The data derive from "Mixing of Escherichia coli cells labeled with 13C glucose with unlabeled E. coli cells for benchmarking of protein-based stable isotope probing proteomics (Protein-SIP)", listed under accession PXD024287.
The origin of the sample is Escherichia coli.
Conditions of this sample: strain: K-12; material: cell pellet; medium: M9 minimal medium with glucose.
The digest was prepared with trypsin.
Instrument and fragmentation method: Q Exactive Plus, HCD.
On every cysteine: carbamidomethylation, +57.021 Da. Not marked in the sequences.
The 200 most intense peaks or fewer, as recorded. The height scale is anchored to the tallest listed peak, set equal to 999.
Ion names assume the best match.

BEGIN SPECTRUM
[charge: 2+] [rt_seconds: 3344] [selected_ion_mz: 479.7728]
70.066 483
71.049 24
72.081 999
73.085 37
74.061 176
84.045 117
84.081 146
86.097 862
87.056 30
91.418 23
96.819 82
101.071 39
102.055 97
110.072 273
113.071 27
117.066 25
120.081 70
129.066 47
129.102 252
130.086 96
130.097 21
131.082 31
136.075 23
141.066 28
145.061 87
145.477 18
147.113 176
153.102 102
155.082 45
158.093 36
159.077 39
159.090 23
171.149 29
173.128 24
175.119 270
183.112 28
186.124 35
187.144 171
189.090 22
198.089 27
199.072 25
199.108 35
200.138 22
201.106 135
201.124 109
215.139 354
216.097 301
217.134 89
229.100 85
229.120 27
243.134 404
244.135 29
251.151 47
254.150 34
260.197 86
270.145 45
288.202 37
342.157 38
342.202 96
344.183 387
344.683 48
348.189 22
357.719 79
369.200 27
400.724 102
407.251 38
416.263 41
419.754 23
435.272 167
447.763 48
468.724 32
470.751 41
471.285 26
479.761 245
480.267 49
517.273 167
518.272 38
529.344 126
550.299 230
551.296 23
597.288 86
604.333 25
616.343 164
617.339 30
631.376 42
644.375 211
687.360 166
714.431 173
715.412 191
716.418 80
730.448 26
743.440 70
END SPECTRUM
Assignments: y1 (175.12); y2 (288.20); y3 (416.26); y4 (529.34); y5 (644.38); y6 (743.44); b2 (216.10); y1-NH3 (158.09); b2-H2O (198.09); b2-NH3 (199.07); a1 (74.06); imm. V (72.08); imm. Q-NH3 (84.05); imm. L/I (86.10); imm. N (87.06); imm. Q (101.07); imm. V M+1 (73.09)
Leading candidate: TNVDLQIR
P(correct): 90%
Next best: nothing close
Precursor error: +7.0 ppm; Cleavages seen: 6 of 7; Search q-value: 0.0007; Source protein: Biotin carboxylase (accC, Q8X9B6); Position in protein: 416-423; Organism: Escherichia coli; Measured neutral mass: 957.531 Da; Order not shown by the fragments: T1-N2
Probably co-isolated: LEVVVNER [z=2] - b2 (243.13); b3 (342.20); y4 (517.27); y5 (616.34); y6 (715.41)